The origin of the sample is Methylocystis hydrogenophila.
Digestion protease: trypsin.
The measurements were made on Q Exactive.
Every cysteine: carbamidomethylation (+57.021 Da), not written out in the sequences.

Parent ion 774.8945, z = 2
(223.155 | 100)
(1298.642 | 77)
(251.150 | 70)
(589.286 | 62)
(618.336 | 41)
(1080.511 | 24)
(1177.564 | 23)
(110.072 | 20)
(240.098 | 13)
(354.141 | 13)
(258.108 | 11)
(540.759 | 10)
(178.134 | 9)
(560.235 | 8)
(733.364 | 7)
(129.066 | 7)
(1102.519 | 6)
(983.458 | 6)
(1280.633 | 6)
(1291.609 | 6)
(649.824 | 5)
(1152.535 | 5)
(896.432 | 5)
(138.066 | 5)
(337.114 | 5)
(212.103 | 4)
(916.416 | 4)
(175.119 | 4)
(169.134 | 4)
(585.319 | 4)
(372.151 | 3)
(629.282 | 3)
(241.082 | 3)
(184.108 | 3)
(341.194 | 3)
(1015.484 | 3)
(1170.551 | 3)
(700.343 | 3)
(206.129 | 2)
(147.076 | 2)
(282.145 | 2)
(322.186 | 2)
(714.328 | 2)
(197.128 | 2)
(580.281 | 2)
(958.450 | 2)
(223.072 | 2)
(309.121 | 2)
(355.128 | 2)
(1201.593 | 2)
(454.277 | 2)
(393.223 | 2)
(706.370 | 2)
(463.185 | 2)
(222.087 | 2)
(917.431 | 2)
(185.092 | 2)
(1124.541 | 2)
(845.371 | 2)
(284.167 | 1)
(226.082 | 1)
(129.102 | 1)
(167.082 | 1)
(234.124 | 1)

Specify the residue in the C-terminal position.
K (lysine).

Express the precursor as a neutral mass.
1547.774 Da, obtained as 2 × (m/z − 1.00728).

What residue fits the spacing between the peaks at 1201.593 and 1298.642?
Subtraction gives 97.049, which matches the residue mass of proline (P) (97.053).

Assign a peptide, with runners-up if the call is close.
* HIPVAVSEDM[Oxidation]IGHK (95%)

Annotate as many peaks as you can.
imm H = 110.072, y1-H2O = 129.102, internal PV-CO = 169.134, internal PV = 197.128, a2 = 223.155, b2 = 251.150, y3 = 341.194, y4 = 454.277, y12^2+ = 649.824, y13^2+ = 706.370, y10 = 1102.519, y11 = 1201.593, y12-H2O = 1280.633, y12 = 1298.642

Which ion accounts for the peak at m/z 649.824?
The annotation at m/z 649.824 is y12^2+, which stands for the last 12 residues (PVAVSEDMIGHK), charge 2+.